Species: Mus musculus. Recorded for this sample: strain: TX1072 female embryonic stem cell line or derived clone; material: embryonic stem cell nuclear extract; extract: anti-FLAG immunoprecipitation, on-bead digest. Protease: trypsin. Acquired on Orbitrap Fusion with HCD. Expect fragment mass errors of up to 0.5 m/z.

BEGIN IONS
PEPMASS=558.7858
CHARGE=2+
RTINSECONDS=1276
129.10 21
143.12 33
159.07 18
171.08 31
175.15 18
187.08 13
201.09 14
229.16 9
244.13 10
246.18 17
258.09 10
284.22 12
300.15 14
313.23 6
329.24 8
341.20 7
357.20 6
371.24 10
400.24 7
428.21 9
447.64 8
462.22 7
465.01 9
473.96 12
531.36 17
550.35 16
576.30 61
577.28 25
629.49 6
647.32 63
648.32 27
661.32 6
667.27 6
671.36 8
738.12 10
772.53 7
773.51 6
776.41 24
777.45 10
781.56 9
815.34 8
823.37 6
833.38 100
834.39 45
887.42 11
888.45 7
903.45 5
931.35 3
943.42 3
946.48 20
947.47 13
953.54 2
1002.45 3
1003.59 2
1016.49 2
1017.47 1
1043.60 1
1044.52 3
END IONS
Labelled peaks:
ion	m/z
y1 +R	175.15
y2 +A	246.18
y4 +SE	462.22
y6 +GG	576.30
y7 +A	647.32
y8 +E	776.41
y9 +G	833.38
y10 +L	946.48
y10^2	473.96
b2 +GL	171.08
b3 +L	284.22
b4 +G	341.20
y2-17	229.16
y3-18	357.20
y9-18	815.34
a2	143.12
a4	313.23
y6+i	577.28
y7+i	648.32
y8+i	777.45
y9+i	834.39
y10+i	947.47
Best match: GLLGEAGGSEAR, probability 0.99
PTMs: none; Monoisotopic mass: 1115.5571 Da; Precursor mass error: -0.0 ppm; Matched intensity: 65%; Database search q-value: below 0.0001; Measured neutral mass: 1115.557 Da